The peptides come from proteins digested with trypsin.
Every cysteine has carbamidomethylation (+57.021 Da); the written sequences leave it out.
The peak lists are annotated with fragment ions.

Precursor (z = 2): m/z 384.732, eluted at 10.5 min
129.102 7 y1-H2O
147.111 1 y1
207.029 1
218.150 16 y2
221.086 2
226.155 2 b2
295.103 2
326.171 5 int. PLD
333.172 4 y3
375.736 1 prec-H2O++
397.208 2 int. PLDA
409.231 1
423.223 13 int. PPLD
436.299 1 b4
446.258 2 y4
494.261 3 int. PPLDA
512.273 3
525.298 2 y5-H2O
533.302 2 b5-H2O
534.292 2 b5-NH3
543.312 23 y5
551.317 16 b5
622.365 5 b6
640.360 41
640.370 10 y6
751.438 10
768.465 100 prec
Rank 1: KPPLDAK 0.99
Explained intensity: 78%
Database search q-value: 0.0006
Observed mass: 767.449 Da
Residues the ladder does not order: none